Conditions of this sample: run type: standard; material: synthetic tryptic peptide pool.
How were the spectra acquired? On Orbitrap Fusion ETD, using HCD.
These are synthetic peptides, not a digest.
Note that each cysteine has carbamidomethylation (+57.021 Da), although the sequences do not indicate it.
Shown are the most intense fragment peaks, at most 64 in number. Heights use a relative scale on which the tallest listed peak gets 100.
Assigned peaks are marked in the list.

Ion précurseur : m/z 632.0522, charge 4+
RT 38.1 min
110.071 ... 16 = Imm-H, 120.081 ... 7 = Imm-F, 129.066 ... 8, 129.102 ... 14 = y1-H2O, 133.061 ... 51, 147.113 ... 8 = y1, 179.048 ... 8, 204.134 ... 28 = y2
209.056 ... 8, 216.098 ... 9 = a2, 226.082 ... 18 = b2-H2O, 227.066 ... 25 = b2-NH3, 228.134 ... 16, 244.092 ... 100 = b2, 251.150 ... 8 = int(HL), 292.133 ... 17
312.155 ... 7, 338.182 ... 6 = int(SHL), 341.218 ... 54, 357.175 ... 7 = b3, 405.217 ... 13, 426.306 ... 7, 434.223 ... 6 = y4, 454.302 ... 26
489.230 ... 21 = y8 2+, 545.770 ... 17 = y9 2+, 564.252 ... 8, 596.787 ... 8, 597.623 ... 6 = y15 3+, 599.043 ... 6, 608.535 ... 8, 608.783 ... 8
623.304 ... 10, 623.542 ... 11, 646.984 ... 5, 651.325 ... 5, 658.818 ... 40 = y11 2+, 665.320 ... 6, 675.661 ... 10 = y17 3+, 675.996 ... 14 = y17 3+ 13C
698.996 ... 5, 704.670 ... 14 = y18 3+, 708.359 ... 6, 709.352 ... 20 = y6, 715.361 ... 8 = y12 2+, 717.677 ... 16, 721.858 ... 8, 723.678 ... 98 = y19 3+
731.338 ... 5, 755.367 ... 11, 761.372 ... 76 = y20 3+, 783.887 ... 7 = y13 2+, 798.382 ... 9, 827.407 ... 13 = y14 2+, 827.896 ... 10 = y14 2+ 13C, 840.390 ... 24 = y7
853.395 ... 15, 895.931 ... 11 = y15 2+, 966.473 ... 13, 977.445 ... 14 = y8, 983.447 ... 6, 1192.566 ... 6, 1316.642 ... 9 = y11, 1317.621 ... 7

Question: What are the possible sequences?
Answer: DQLGSSFHSHLPELHMFQTEGK (0.99)